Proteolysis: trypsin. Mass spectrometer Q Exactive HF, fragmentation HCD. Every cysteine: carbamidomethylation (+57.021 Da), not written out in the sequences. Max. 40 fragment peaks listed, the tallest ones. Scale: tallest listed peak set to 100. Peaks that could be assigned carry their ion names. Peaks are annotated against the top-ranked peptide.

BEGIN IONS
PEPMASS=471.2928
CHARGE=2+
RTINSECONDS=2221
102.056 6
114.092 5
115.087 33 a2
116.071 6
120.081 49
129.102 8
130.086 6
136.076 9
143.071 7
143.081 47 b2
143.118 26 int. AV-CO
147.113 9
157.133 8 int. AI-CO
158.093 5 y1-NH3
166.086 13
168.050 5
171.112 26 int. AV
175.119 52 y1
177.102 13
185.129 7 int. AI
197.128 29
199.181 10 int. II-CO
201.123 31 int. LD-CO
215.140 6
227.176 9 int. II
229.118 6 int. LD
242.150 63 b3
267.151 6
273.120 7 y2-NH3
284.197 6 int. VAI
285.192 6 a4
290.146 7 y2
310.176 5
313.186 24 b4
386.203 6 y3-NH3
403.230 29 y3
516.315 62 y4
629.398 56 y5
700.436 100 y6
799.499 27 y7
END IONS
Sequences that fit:
1) AAVAIILDR 99%
Modified residues: none; Monoisotopic mass: 940.5706 Da; Explained intensity: 79%; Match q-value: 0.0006; Measured neutral mass: 940.571 Da; Order not fixed by the main ion series: none